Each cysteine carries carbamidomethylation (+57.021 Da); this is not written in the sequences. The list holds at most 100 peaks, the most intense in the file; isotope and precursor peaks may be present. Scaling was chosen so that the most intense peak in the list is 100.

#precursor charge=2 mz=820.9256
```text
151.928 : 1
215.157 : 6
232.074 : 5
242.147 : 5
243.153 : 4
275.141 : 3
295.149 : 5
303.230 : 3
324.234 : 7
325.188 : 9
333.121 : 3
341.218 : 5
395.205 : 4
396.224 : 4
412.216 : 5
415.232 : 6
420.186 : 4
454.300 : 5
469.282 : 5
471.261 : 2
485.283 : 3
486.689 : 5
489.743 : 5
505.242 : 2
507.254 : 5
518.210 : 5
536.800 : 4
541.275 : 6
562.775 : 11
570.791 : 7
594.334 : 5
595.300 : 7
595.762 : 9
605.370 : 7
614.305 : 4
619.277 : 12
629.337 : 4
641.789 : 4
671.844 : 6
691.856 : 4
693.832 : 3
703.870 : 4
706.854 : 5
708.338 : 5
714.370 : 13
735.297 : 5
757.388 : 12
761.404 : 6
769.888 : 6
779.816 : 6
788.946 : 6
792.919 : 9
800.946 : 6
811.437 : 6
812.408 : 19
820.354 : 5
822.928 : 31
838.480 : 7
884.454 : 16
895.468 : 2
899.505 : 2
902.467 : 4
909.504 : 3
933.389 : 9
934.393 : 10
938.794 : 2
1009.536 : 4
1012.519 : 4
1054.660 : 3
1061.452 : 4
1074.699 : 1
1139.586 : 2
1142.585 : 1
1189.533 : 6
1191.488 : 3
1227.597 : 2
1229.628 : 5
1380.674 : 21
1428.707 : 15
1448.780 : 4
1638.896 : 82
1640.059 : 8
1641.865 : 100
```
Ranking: {"NVSLSQQLTETQHR": "60%", "other": "40%"}
Neutral mass: 1639.837 Da
Marked peaks:
  295.15 y2-NH3
  396.22 b4-H2O
  541.28 y4
  570.79 y9++
  614.31 y10++
  629.34 b6
  714.37 y12++
  757.39 b7
  812.41 prec-NH3++
  884.45 y7
  1012.52 y8
  1227.60 y10

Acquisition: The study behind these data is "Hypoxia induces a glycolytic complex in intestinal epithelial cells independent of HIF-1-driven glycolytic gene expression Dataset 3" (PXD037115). The biological source of the sample is Homo sapiens. Sample conditions: strain: Caco-2; material: cells. enzyme=trypsin. The instrument was Q Exactive. Peaks come from MaxQuant's processed lists, in which most multiply charged fragments are given as 1+.